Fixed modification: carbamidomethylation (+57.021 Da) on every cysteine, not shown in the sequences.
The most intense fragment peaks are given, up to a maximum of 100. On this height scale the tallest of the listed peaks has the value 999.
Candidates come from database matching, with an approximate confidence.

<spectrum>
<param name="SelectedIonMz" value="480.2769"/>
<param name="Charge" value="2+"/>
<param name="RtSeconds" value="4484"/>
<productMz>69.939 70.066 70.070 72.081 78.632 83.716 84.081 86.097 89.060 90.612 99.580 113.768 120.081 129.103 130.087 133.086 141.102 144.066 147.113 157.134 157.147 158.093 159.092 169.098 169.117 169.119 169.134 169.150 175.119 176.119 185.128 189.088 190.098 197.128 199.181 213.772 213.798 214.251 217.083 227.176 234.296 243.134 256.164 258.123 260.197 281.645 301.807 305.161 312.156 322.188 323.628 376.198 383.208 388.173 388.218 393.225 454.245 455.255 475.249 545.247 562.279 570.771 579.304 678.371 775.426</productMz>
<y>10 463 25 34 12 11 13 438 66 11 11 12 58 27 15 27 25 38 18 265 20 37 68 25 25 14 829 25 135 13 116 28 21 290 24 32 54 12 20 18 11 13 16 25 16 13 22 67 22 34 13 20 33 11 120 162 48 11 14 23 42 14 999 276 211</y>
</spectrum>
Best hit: LAPVWAFR 99%
Formula: C48H70N12O9 | Matched intensity: 86% | Backbone bonds with an ion: 6 of 7 | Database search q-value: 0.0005 | Taxon: Mus musculus | Precursor neutral mass: 958.539 Da | Cleavage: one end was not made by the enzyme
Marked peaks: imm(P) at 70.066, imm(V) at 72.081, imm(L/I) at 86.097, imm(F) at 120.081, int(AP-CO) at 141.102, a2 at 157.134, y1-NH3 at 158.093, imm(W) at 159.092, int(AP) at 169.098, int(PV-CO) at 169.134, y1 at 175.119, b2 at 185.128, int(PV) at 197.128, int(WA) at 258.123, y4-NH3++ at 281.645, y2-NH3 at 305.161, y2 at 322.188, y3-NH3 at 376.198, int(PVW) at 383.208, y6++ at 388.218, y3 at 393.225, int(APVW) at 454.245, y4-NH3 at 562.279, y4 at 579.304, y5 at 678.371, y6 at 775.426

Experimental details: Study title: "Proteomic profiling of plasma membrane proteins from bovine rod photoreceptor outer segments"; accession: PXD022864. Species listed for the study: Bos taurus and Mus musculus. Sample details: material: retina serial section; section number: 2. Proteins were subjected to digestion with trypsin. MS/MS on Q Exactive HF, fragmentation by HCD.